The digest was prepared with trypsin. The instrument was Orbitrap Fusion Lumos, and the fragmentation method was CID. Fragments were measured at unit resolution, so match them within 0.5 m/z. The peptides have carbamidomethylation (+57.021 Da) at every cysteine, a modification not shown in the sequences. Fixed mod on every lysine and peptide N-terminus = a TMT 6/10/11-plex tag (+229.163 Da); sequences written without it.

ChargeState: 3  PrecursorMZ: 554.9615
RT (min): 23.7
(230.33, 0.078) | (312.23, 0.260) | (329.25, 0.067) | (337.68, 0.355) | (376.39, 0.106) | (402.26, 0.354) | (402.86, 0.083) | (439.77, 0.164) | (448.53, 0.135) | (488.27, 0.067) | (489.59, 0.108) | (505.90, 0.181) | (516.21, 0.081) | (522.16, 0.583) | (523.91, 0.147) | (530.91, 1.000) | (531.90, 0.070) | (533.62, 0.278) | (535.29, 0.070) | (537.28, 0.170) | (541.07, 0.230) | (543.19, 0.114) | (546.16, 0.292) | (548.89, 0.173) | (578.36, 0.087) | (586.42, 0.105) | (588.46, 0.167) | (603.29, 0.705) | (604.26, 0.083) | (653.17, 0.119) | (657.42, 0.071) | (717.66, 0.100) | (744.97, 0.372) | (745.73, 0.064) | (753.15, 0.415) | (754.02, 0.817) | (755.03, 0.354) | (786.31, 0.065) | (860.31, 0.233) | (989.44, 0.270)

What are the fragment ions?
337.68  y4(2+)
402.26  y5(2+) +E
588.46  y8(2+) +DQE
653.17  y9(2+) +E
488.27  b2 +EE
860.31  b5 +DQE
989.44  b6 +E
744.97  b9(2+) +AAK
586.42  y3-NH3
657.42  y4-NH3
786.31  y5-NH3
530.91  y7(2+) or b7(2+)
603.29  y3 or b3
548.89  precursor-H2O(3+)

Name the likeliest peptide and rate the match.
EEDQEEAAKR, 99%

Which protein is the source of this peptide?
Ribosome biogenesis regulatory protein homolog (RRS1, Q15050), residues 294 to 303.